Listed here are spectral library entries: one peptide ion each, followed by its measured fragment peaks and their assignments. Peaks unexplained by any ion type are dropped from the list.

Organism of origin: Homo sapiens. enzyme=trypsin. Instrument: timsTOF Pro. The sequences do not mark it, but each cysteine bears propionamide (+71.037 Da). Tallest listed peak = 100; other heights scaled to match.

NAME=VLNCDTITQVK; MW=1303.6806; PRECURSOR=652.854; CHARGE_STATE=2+
289.10 (int. 8) "internal NC"
327.20 (int. 7) "b3"
374.24 (int. 16) "y3"
475.29 (int. 50) "y4"
505.17 (int. 8) "internal NCDT"
588.37 (int. 11) "y5"
671.40 (int. 7) "y6-18"
689.42 (int. 42) "y6"
699.31 (int. 11) "b6-18"
804.44 (int. 85) "y7"
960.48 (int. 11) "y8-18"
978.50 (int. 69) "y8"
1092.54 (int. 100) "y9"
P(correct): 0.99

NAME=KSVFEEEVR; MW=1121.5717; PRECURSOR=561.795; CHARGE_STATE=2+
257.16 (int. 3) "y2-17"
274.19 (int. 9) "y2"
315.20 (int. 3) "b3"
403.23 (int. 16) "y3"
532.27 (int. 16) "y4"
535.21 (int. 2) "internal FEEE"
552.78 (int. 6) "p-18^2+"
553.28 (int. 7) "p-17^2+"
643.31 (int. 4) "y5-18"
661.31 (int. 30) "y5"
720.36 (int. 3) "b6"
791.36 (int. 3) "y6-17"
808.38 (int. 72) "y6"
831.40 (int. 3) "b7-18"
849.39 (int. 6) "b7"
907.45 (int. 43) "y7"
976.48 (int. 10) "y8-18"
994.48 (int. 100) "y8"
1122.58 (int. 44) "p"
P(correct): 0.99